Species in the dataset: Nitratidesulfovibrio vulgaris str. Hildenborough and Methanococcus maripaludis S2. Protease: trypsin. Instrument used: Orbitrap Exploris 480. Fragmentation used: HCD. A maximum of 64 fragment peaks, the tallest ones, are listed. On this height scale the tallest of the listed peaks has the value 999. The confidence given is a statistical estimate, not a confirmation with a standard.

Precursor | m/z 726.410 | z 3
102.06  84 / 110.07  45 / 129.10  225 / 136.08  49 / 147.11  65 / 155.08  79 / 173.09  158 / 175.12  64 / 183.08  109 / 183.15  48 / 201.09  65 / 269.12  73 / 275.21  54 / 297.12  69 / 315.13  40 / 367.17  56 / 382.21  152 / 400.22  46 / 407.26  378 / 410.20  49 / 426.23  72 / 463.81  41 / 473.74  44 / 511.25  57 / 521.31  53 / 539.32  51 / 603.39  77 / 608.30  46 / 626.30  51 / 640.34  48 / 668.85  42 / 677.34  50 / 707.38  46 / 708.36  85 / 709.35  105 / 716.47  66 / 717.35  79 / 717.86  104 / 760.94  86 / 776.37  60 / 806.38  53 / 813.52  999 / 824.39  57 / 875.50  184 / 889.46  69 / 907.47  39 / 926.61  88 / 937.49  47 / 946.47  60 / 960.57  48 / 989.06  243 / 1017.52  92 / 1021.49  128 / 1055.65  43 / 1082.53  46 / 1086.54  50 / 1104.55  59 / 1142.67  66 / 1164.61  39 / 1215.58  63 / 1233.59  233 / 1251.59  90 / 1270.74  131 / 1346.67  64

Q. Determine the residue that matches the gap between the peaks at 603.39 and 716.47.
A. The step is 113.08; leucine or isoleucine (L/I) has residue mass 113.08 and matches it.

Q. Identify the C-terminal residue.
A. Lysine, symbol K.

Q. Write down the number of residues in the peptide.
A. 21 residues.

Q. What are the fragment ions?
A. 102.06 = a1; 110.07 = H immonium; 129.10 = y1-H2O; 147.11 = y1; 173.09 = a2; 183.08 = b2-H2O; 201.09 = b2; 275.21 = y2; 297.12 = b4-H2O; 315.13 = b4; 367.17 = internal-TQH; 400.22 = internal-GITQ; 407.26 = y7(2+); 410.20 = b5-H2O; 426.23 = internal-PINT; 463.81 = y8(2+); 473.74 = b10-H2O(2+); 511.25 = b6-H2O; 539.32 = internal-PINTI; 603.39 = y5; 626.30 = b13(2+); 716.47 = y6; 760.94 = y14(2+); 776.37 = b8-H2O; 813.52 = y7; 875.50 = y16(2+); 889.46 = b9-H2O; 907.47 = b9; 926.61 = y8; 946.47 = b10-H2O; 960.57 = y18(2+); 989.06 = y19(2+); 1017.52 = b11-H2O; 1055.65 = y9; 1104.55 = b12-H2O; 1142.67 = y10; 1233.59 = b13-H2O; 1251.59 = b13; 1270.74 = y12; 1346.67 = b14-H2O

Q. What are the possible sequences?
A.
1. EAGGITQHIGASEIPINTIKK 0.90

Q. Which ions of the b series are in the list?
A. b2, b4, b9 and b13.

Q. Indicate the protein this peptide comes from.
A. Probable translation initiation factor IF-2 (infB, Q6M0I6, Methanococcus maripaludis), residues 34 to 54.

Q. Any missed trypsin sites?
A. 1, after K20.